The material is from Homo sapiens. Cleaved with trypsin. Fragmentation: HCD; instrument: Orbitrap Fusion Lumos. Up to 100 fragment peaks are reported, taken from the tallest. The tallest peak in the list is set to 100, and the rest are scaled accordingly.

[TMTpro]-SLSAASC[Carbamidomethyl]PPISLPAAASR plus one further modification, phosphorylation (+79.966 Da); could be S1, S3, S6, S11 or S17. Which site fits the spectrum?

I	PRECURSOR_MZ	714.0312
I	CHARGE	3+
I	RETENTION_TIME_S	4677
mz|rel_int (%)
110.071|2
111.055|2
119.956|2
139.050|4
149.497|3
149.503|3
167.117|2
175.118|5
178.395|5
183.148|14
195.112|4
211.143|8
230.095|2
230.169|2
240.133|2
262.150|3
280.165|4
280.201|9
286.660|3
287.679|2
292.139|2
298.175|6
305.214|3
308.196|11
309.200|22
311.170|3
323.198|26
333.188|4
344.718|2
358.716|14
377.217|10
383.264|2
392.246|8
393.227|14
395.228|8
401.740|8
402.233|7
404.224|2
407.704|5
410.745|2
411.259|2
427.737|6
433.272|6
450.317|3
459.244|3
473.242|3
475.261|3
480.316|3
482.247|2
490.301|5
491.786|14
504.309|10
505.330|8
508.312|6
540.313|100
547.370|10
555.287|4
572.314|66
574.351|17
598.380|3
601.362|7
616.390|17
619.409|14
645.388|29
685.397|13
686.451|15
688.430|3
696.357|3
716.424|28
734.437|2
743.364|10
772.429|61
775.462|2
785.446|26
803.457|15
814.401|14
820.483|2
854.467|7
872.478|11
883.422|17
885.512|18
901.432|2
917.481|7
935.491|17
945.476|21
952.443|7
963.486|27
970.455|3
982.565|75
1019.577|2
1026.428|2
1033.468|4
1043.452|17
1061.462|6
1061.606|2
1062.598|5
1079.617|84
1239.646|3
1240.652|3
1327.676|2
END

With the modification on S3 there is a fit to b1 at 392.246 and b2 at 505.330; with it on S1 there is not. Ion evidence (b4 at 743.364 and b5 at 814.401) fits S3, not S6. y11++ at 540.313, y10 at 982.565 and y11 at 1079.617: consistent with S3, not with S11. The site is S3, and the peptide is written [TMTpro]-SLS[Phospho]AASC[Carbamidomethyl]PPISLPAAASR.

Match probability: 99%
Fragment assignments:
ion	m/z
internal-PP-CO	167.117
y1	175.118
internal-PI-CO	183.148
internal-PP	195.112
internal-PI	211.143
internal-PAA	240.133
y2	262.150
internal-PIS-H2O	280.165
y6++	286.660
internal-PIS	298.175
cleaved tag	305.214
internal-PPI	308.196
internal-PAAA	311.170
y3	333.188
b1	392.246
internal-PPIS	395.228
y4	404.224
internal-PISL	411.259
y5	475.261
y10++	491.786
b2	505.330
internal-PPISL	508.312
y11++	540.313
y6-NH3	555.287
y6	572.314
b3-H3PO4	574.351
b4-H3PO4	645.388
y7	685.397
b5-H3PO4	716.424
b4	743.364
y8	772.429
b6-H3PO4	803.457
b5	814.401
b6-H2O	883.422
y9	885.512
b6	901.432
b7-H3PO4	963.486
y10	982.565
a7	1033.468
b7-H2O	1043.452
b7	1061.462
y11-H2O	1061.606
y11-NH3	1062.598
y11	1079.617
y12	1239.646
y12 iso1	1240.652